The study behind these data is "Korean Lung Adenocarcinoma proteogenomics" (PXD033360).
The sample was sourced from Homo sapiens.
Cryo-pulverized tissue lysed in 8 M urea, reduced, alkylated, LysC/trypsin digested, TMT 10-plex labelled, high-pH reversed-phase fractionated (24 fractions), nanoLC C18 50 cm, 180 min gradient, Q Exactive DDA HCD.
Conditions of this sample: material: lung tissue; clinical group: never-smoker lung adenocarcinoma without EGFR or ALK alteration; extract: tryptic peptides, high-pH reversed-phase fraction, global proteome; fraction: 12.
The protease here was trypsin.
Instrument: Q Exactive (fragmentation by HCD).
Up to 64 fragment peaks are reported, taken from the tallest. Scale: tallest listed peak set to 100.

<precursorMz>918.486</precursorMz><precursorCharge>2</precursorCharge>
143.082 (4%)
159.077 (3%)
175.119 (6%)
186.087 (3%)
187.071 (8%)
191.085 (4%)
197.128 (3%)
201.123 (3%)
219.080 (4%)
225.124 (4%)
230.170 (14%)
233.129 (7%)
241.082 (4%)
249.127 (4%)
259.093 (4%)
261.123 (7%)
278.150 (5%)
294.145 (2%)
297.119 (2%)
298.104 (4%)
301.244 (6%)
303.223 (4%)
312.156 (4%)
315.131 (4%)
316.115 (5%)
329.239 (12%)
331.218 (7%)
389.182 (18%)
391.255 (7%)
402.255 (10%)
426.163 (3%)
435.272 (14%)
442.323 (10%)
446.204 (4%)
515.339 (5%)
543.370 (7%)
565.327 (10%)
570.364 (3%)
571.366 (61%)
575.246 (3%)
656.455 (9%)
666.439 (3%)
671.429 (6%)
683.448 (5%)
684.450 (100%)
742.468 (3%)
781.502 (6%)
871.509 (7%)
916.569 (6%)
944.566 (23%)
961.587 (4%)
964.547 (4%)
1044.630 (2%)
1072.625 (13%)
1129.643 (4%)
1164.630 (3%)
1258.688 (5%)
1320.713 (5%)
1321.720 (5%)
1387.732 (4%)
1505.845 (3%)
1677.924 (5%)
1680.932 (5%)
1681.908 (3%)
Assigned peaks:
- y2 +MV, 249.127
- b1 +[TMT6plex]-V, 329.239
- b2 +L, 442.323
- b3 +E, 571.366
- b4 +L, 684.450
- b5 +P, 781.502
- b6 +Y, 944.566
- b7 +Q, 1072.625
- b8 +G, 1129.643
- b9 +E, 1258.688
- b10 +E, 1387.732
- b4-H2O, 666.439
- a1, 301.244
- a3, 543.370
- a4, 656.455
- a6, 916.569
- a7, 1044.630
- GE-CO internal, 159.077
- QG internal, 186.087
- GE internal, 187.071
- SM-CO internal, 191.085
- LS internal, 201.123
- SM internal, 219.080
- PY-CO internal, 233.129
- EE-H2O internal, 241.082
- EE internal, 259.093
- PY internal, 261.123
- QGE-H2O internal, 297.119
- GEE-H2O internal, 298.104
- QGE internal, 315.131
- GEE internal, 316.115
- PYQ internal, 389.182
- PYQG internal, 446.204
- PYQGE internal, 575.246
- intact tag, 230.170
Candidate sequences:
  [TMT6plex]-VLELPYQGEELSMV: 99%
Modified residues: a TMT 6/10/11-plex tag on the N-terminus | Molecular formula: C80[13C]4H135N16[15N]O26S | Monoisotopic mass: 1834.9589 Da | Backbone bonds with an ion: 11 of 13